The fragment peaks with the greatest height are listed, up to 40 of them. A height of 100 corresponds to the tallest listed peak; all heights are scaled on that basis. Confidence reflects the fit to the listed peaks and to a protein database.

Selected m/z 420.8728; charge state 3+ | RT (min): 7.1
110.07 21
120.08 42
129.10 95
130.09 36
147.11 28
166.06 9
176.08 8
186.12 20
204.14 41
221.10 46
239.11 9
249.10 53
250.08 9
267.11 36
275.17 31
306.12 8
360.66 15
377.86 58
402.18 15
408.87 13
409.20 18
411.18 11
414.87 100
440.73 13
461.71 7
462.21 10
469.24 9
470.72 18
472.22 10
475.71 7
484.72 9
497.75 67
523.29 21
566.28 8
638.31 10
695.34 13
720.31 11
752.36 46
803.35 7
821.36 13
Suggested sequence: EHGGKGGDTFAGK [99%]
Formula: C53H81N17O19
Theoretical neutral mass: 1259.5895 Da
Mass error: +5.6 ppm
Bonds covered: 11 of 12
From protein: Porin (DVU_0799, Q72DY0)
Location: 48-60
Taxon: Nitratidesulfovibrio vulgaris
Residues whose order the peaks leave open: T9-F10
Explained peaks:
110.07	immonium H
120.08	immonium F
129.10	y1-H2O
130.09	y1-NH3
147.11	y1
186.12	y2-H2O
204.14	y2
239.11	a2
249.10	b2-H2O
267.11	b2
275.17	y3
306.12	b3-H2O
360.66	b8-H2O(2+)
377.86	y12(3+)
411.18	b9-H2O(2+)
414.87	precursor-H2O(3+)
440.73	y9(2+)
469.24	y10(2+)
484.72	b10-H2O(2+)
497.75	y11(2+)
523.29	y5
566.28	y12(2+)
638.31	y6
695.34	y7
720.31	b8-H2O
752.36	y8
821.36	b9-H2O

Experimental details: The study covers Nitratidesulfovibrio vulgaris str. Hildenborough and Methanococcus maripaludis S2. The proteins underwent trypsin digestion. Spectra from Orbitrap Exploris 480, fragmentation method HCD.